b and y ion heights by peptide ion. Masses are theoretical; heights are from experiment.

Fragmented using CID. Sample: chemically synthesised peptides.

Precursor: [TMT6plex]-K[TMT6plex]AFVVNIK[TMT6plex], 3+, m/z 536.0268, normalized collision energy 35
294.218   7 (b1++)
329.736   16 (b2++)
376.276   35 (y1)
403.270   91 (b3++)
452.805   100 (b4++)
489.360   23 (y2)
502.339   57 (b5++)
559.360   68 (b6++)
587.428   4 (b1)
603.403   49 (y3)
615.902   20 (b7++)
658.465   2 (b2)
702.471   39 (y4)
801.540   15 (y5)
805.534   3 (b3)
904.602   5 (b4)
948.608   3 (y6)
1003.670   3 (b5)
1019.645   4 (y7)
1117.713   2 (b6)
1230.797   1 (b7)

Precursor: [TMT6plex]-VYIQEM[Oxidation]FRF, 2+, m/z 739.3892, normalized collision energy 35
322.187   10 (y2)
329.239   50 (b1)
437.200   4 (y6++)
469.256   13 (y3)
492.302   40 (b2)
493.742   6 (y7++)
575.273   10 (y8++)
605.386   52 (b3)
616.291   38 (y4)
656.850   100 (b8++)
733.445   4 (b4)
745.334   6 (y5)
862.487   90 (b5)
873.392   19 (y6)
986.476   23 (y7)
1009.523   19 (b6)
1149.540   65 (y8)
1156.591   12 (b7)

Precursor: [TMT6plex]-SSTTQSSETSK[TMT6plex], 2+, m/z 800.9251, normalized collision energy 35
317.202   22 (b1)
376.276   57 (y1)
404.234   10 (b2)
434.235   7 (y6++)
463.308   19 (y2)
505.282   23 (b3)
548.788   16 (y8++)
564.355   59 (y3)
599.312   14 (y9++)
606.330   49 (b4)
642.828   13 (y10++)
693.398   90 (y4)
734.388   64 (b5)
780.430   100 (y5)
821.420   18 (b6)
867.462   63 (y6)
908.452   18 (b7)
995.521   33 (y7)
1037.495   55 (b8)
1096.568   37 (y8)
1138.542   27 (b9)
1197.616   26 (y9)
1225.575   37 (b10)
1284.648   22 (y10)

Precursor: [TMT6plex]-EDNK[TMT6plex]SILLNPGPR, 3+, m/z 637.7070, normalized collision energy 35
272.172   1 (y2)
329.193   1 (y3)
359.213   4 (b1)
426.246   13 (y4)
473.274   8 (b4++)
474.240   48 (b2)
516.790   12 (b5++)
540.289   6 (y5)
573.332   29 (b6++)
588.283   3 (b3)
629.874   12 (b7++)
653.373   9 (y6)
662.419   6 (y10++)
686.416   28 (b8++)
719.441   100 (y11++)
743.438   65 (b9++)
766.457   13 (y7)
776.954   14 (y12++)
791.964   1 (b10++)
820.475   12 (b11++)
869.001   14 (b12++)
879.541   64 (y8)
966.573   6 (y9)

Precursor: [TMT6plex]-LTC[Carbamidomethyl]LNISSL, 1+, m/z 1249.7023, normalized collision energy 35
444.302   4 (b2)
604.333   15 (b3)
717.417   22 (b4)
831.460   100 (b5)
907.455   2 (y8)
944.544   97 (b6)
1031.576   56 (b7)
1118.608   28 (b8)

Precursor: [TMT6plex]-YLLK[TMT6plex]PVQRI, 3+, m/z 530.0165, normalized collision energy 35
393.234   22 (b1)
485.324   11 (y6++)
506.318   22 (b2)
541.866   22 (y7++)
586.894   56 (b6++)
598.408   33 (y8++)
612.383   44 (y5)
619.402   11 (b3)
650.923   100 (b7++)

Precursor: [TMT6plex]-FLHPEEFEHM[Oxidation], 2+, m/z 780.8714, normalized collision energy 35
303.112   11 (y2)
377.239   9 (b1)
427.242   2 (b5++)
432.155   2 (y3)
490.323   18 (b2)
491.763   6 (b6++)
565.298   6 (b7++)
579.223   8 (y4)
627.382   56 (b3)
629.819   36 (b8++)
698.348   100 (b9++)
708.266   9 (y5)
724.434   2 (b4)
837.308   1 (y6)
853.477   15 (b5)
934.361   37 (y7)
982.520   21 (b6)
1071.420   9 (y8)
1129.588   17 (b7)
1184.504   4 (y9)
1258.631   64 (b8)
1395.689   2 (b9)

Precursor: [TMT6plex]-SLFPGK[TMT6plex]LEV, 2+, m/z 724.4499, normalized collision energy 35
317.202   14 (b1)
430.286   30 (b2)
436.276   2 (y6++)
509.810   1 (y7++)
544.847   24 (b6++)
577.355   60 (b3)
601.389   21 (b7++)
665.910   67 (b8++)
674.407   50 (b4)
717.471   2 (y4)
774.492   7 (y5)
871.545   100 (y6)
1018.613   31 (y7)
1131.698   11 (y8)

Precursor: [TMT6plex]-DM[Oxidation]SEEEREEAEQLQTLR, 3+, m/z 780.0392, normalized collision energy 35
686.863   30 (y11++)
690.793   10 (b9++)
726.312   10 (b10++)
751.384   100 (y12++)
758.452   40 (y6)
815.905   30 (y13++)
837.350   30 (b5)
958.532   10 (y8)
966.392   10 (b6)
997.460   10 (y16++)
1082.499   10 (b16++)

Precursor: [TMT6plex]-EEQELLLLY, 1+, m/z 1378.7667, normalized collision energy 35
488.255   6 (b2)
616.314   10 (b3)
745.357   32 (b4)
858.441   55 (b5)
971.525   90 (b6)
1084.609   100 (b7)
1197.693   55 (b8)